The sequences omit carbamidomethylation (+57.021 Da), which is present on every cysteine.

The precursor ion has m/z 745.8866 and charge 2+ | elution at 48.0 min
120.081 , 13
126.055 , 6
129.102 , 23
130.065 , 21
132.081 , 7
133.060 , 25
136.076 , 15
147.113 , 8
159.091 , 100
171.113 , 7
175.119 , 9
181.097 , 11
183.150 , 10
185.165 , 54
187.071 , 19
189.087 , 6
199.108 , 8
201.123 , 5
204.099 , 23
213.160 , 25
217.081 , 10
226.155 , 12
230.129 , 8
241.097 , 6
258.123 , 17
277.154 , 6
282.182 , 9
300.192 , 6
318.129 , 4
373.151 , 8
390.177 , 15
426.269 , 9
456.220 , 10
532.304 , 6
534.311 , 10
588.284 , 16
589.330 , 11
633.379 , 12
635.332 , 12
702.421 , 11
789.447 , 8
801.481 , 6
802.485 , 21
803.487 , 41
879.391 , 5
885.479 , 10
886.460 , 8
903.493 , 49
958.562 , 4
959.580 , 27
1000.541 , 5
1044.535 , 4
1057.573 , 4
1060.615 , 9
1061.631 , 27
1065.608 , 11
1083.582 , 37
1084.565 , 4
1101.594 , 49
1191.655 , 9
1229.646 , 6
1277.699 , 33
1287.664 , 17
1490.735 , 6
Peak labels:
159.091	imm. W
903.493	b8+
1101.594	b10+
1083.582	b10-H2O+
133.060	y1+
204.099	y2+
187.071	y2-NH3+
1287.664	b11+
258.123	int(WA)
588.284	y5+
136.076	imm. Y
390.177	y3+
635.332	b11-H2O++
226.155	b2+
181.097	int(PT-H2O)
702.421	b6+
589.330	b5+
885.479	b8-H2O+
456.220	int(PTWA)
426.269	b4+
789.447	b7+
886.460	b8-NH3+
230.129	int(WA-CO)
199.108	int(PT)
373.151	y3-NH3+
171.113	int(PT-CO)
277.154	int(YL)
201.123	int(TV)
1000.541	b9+
1084.565	b10-NH3+
Call: KPTVYLSNPTWAN, probability 0.99
Modified residues: none
Monoisotopic mass: 1489.7565 Da
Precursor mass error: +1.4 ppm
Protein's organism: Sordaria macrospora

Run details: The sample under study is from Sordaria macrospora. Sample details: strain: R19027 (wild type); genotype: wild type; genome: PRJNA391581; material: mycelium; time: 7 days; medium: BMM liquid medium; method: trypsin digestion, pH 8. Peptides were generated by digestion with trypsin.